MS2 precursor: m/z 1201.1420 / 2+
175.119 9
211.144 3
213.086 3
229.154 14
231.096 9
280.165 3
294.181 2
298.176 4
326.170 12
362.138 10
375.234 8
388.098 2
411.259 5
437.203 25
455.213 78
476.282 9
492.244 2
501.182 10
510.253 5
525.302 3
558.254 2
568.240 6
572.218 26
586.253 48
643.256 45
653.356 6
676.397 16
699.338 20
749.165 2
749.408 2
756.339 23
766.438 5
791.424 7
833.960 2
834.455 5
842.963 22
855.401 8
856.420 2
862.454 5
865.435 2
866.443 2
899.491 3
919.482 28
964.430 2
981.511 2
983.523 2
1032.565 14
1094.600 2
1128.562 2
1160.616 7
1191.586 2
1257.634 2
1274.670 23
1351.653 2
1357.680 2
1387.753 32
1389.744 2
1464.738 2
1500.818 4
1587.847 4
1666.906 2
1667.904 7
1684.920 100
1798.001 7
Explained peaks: y16 (1684.920), b4-H2O (455.213), b5-H2O (586.253), y13 (1387.753), y9 (919.482), y12 (1274.670), y16^2 (842.963), b6-H2O (699.338), y6 (676.397), y10 (1032.565), b3-H2O (326.170), int. TEM (362.138), int. TE (231.096), y1 (175.119), y4 (476.282), y3 (375.234), y7 (791.424), y17 (1798.001), y11 (1160.616), y16-NH3 (1667.904), int. PSILNQ (653.356), y16-NH3^2 (834.455), y8 (862.454), int. LPSI (411.259), int. LPS (298.176), int. TE-H2O (213.086), int. PSILN (525.302), int. LPS-H2O (280.165), int. LP (211.144), y16-H2O (1666.906), y16-H2O^2 (833.960), y12-NH3 (1257.634)
Candidates:
1) Q[Deamidated]LTEMLPSILNQLGADSLTSLR 75%
2) QLTEMLPSILNQLGADSLTSLR with an M+1 precursor 15%
The extra dalton could be deamidation or an isotope peak.
Source protein: Transcription factor BTF3 (BTF3, P20290)
Protein's organism: Homo sapiens
Neutral mass: 2400.269 Da

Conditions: The biological source of the sample is Homo sapiens. Recorded for this sample: material: colon mucosal biopsy (sigmoid colon); clinical group: healthy; treatment: RNAlater; time: 0 min before stabilization; method: label-free nanoLC-MS/MS, Q Exactive Plus, positive HCD. Digestion was done with trypsin. Ions fragmented via HCD.